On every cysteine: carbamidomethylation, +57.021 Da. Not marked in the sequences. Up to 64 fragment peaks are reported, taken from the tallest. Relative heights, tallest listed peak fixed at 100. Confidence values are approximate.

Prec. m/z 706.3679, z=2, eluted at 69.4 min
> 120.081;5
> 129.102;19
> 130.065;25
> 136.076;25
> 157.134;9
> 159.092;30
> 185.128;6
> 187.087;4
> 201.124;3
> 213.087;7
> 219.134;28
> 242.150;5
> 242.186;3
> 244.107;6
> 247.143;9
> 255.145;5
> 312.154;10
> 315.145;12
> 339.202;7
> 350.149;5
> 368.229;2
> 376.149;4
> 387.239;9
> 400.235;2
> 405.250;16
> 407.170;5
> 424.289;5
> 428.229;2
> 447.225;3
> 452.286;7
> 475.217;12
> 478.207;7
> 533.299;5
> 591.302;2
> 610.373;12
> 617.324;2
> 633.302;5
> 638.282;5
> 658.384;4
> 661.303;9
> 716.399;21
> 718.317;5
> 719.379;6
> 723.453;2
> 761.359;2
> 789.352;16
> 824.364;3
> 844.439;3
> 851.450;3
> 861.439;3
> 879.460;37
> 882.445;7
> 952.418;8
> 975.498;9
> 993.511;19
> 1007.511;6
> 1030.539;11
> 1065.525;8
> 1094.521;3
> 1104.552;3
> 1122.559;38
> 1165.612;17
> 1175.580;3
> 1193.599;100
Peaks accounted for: Imm-Y = 136.076, internal AI-CO = 157.134, Imm-W = 159.092, internal AI = 185.128, y2-H2O = 201.124, internal PD = 213.087, y2 = 219.134, internal GAI = 242.150, b2 = 242.186, internal WG = 244.107, internal PDV = 312.154, internal WGA = 315.145, internal YW = 350.149, internal YPD = 376.149, b3-H2O = 387.239, b3 = 405.250, internal YWG = 407.170, internal WGAI = 428.229, internal YPDV = 475.217, internal YWGA = 478.207, b5 = 617.324, b6 = 716.399, internal PDVYWG = 718.317, b7-H2O = 861.439, b7 = 879.460, b8 = 1065.525, b9-H2O = 1104.552, b9 = 1122.559, b10-H2O = 1175.580, b10 = 1193.599
Ranking:
* KLYPDVYWGAIS, confident
Mods: none
Elemental formula: C69H98N14O18
Monoisotopic mass: 1410.7184 Da
Cleavages seen: 8 of 11
Taxon: Sordaria macrospora
Precursor neutral mass: 1410.721 Da
Peptide ends: one end was not made by the enzyme

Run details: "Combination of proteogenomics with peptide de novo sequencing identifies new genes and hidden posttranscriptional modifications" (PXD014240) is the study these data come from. The sample was prepared from Sordaria macrospora. Sample details: strain: R19027 (wild type); genotype: wild type; genome: PRJNA391581; material: mycelium; time: 7 days; medium: BMM liquid medium; method: trypsin digestion, pH 8. The protease here was trypsin.